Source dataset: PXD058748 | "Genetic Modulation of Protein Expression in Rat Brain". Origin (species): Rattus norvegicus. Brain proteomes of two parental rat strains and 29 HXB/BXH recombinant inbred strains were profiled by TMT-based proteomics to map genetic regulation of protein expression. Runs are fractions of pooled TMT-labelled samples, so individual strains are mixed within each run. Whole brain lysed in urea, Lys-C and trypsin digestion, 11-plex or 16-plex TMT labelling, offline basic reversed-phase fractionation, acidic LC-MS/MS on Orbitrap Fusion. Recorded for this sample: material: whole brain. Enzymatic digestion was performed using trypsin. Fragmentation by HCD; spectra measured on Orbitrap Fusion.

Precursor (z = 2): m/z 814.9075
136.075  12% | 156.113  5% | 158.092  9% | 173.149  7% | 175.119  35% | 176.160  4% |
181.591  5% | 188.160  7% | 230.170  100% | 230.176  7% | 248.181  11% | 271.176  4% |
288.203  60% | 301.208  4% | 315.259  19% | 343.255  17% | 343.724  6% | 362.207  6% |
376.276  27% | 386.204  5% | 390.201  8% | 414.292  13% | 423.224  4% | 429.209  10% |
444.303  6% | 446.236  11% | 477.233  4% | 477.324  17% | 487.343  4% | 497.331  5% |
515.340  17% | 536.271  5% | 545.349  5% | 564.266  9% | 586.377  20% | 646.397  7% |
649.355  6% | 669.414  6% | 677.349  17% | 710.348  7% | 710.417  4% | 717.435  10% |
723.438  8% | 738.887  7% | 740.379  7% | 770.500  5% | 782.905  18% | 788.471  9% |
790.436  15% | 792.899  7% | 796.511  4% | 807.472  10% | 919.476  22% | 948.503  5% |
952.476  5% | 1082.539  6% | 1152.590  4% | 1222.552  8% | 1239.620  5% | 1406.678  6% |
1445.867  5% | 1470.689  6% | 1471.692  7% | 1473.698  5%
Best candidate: (+229.16)-ITTTAAC(+57.02)M(+15.99)MDLR (0.50) / (+229.16)-ITTTAAC(+57.02)MM(+15.99)DLR (0.45)
Observed mass: 1627.800 Da
Fragment ions (top candidate):
136.075  12% <?> | 156.113  5% <?> | 158.092  9% <y1-17> | 173.149  7% <?> | 175.119  35% <y1> | 176.160  4% <?> |
181.591  5% <?> | 188.160  7% <?> | 230.170  100% <cleaved tag> | 230.176  7% <?> | 248.181  11% <?> | 271.176  4% <y2-17> |
288.203  60% <y2> | 301.208  4% <?> | 315.259  19% <a1> | 343.255  17% <b1> | 343.724  6% <?> | 362.207  6% <?> |
376.276  27% <?> | 386.204  5% <y3-17> | 390.201  8% <?> | 414.292  13% <?> | 423.224  4% <?> | 429.209  10% <?> |
444.303  6% <b2> | 446.236  11% <?> | 477.233  4% <?> | 477.324  17% <?> | 487.343  4% <?> | 497.331  5% <?> |
515.340  17% <?> | 536.271  5% <?> | 545.349  5% <b3> | 564.266  9% <?> | 586.377  20% <?> | 646.397  7% <b4> |
649.355  6% <?> | 669.414  6% <?> | 677.349  17% <?> | 710.348  7% <?> | 710.417  4% <?> | 717.435  10% <b5> |
723.438  8% <?> | 738.887  7% <?> | 740.379  7% <?> | 770.500  5% <?> | 782.905  18% <p-64(2+)> | 788.471  9% <b6> |
790.436  15% <?> | 792.899  7% <?> | 796.511  4% <?> | 807.472  10% <?> | 919.476  22% <?> | 948.503  5% <b7> |
952.476  5% <?> | 1082.539  6% <?> | 1152.590  4% <?> | 1222.552  8% <y11-64> | 1239.620  5% <?> | 1406.678  6% <?> |
1445.867  5% <?> | 1470.689  6% <?> | 1471.692  7% <?> | 1473.698  5% <?>